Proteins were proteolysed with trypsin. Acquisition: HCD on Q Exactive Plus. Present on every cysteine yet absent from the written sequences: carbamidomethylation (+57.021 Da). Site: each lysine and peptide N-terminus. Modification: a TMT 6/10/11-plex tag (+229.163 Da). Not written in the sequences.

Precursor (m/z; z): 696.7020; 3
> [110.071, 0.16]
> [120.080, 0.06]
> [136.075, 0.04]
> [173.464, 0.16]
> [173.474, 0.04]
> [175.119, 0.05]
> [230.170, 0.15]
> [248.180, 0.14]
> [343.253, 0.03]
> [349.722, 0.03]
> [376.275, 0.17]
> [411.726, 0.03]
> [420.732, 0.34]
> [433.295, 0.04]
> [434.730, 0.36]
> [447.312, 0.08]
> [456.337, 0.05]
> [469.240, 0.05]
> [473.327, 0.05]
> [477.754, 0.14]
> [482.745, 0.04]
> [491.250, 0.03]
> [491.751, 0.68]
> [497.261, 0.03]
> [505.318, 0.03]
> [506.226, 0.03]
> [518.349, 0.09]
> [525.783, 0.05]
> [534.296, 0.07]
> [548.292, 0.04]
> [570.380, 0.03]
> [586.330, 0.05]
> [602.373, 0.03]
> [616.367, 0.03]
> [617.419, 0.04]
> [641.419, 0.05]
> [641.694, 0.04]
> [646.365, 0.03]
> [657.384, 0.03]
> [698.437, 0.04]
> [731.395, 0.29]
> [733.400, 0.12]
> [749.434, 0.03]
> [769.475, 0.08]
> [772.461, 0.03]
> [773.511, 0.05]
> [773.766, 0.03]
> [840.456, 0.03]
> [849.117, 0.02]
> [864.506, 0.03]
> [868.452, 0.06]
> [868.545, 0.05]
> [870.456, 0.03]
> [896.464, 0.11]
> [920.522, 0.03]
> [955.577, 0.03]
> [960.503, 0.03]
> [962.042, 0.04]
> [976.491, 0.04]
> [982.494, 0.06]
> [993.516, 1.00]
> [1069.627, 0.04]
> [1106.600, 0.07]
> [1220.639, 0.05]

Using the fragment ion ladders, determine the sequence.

Charge 3+ and m/z 696.7020 put the neutral mass of the precursor at 2087.084 Da.

y ladder, starting at 19.018 for water plus a proton, read from the C-terminus:
y1 175.119: +156.101 = R
y(n) 646.365: +471.246 = an unassigned stretch
y(n) 733.400: +87.035 = S
y(n) 896.464: +163.064 = Y
y(n) 993.516: +97.052 = P
y(n) 1106.600: +113.084 = L/I
y(n) 1220.639: +114.039 = N
From the last y ion to the intact peptide (MH+): 867.45 = an unassigned stretch

b series (read from the N-terminus; start 1.007, a proton):
b1 343.253: +342.246 = L/I with the terminal +229.16
b2 456.337: +113.084 = L/I
b3 616.367: +160.030 = C(+57.02)
b4 731.395: +115.028 = D
b5 868.452: +137.057 = H
b6 982.494: +114.042 = N

Result: LLCDHNLPYS{471.246}R, incomplete where a mass is shown. Mass does not tell L from I, so L stands for either.

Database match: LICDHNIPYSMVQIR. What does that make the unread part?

- MVQI: calculated 471.252, observed 471.246
Peptide mass: 2087.086 Da (calculated).

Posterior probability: 0.99
Annotated peaks: 110.071 -> immonium H, 136.075 -> immonium Y, 175.119 -> y1, 230.170 -> cleaved tag, 343.253 -> b1, 434.730 -> b5^2, 456.337 -> b2, 482.745 -> b6-H2O^2, 491.751 -> b6^2, 497.261 -> y8^2, 548.292 -> b7^2, 616.367 -> b3, 646.365 -> y5, 731.395 -> b4, 733.400 -> y6, 840.456 -> a5, 868.452 -> b5, 896.464 -> y7, 976.491 -> y8-NH3, 982.494 -> b6, 993.516 -> y8, 1106.600 -> y9, 1220.639 -> y10